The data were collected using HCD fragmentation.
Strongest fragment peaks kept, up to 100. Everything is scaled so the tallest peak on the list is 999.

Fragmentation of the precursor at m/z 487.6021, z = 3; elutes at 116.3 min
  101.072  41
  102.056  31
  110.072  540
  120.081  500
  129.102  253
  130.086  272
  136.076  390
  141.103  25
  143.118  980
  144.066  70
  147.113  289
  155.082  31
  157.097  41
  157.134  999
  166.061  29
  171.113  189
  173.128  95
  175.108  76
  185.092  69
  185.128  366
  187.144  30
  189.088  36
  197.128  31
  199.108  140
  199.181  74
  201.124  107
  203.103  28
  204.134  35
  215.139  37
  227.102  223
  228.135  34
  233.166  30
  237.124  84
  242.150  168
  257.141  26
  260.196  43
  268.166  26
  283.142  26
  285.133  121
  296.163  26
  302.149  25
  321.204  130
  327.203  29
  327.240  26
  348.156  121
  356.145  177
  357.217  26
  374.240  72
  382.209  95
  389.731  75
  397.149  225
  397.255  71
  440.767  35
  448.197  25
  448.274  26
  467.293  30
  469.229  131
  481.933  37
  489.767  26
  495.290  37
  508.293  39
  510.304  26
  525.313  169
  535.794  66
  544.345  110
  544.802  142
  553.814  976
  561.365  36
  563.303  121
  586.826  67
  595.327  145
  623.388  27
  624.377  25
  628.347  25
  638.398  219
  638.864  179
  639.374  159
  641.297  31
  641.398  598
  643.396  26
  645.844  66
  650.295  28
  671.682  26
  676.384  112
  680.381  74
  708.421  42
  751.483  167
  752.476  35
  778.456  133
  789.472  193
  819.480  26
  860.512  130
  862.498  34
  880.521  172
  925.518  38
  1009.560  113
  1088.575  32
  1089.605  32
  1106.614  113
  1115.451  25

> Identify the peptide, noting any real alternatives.
#1 GLTTYFHPGINLK - 99%

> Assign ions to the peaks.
{"y1": 147.113, "y2": 260.196, "y3": 374.240, "y5": 544.345, "y6": 641.398, "y6(2+)": 321.204, "y7": 778.456, "y7(2+)": 389.731, "y8": 925.518, "y9": 1088.575, "y9(2+)": 544.802, "y10(2+)": 595.327, "y11(2+)": 645.844, "b2": 171.113, "y1-H2O": 129.102, "y1-NH3": 130.086, "y3-NH3": 357.217, "y6-NH3": 624.377, "a2": 143.118, "prec-NH3(3+)": 481.933, "internal-PGI": 268.166, "internal-PGIN": 382.209, "internal-YFH": 448.197, "internal-PGINL": 495.290, "imm(H)": 110.072, "imm(F)": 120.081, "imm(Y)": 136.076}

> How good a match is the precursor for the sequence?
The theoretical value, m/z 487.6014, yields a relative error of +1.4 ppm.

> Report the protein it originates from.
Dimethylglycine dehydrogenase, mitochondrial (DMGDH, Q9UI17), residues 94 to 106.

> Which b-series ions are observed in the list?
b2.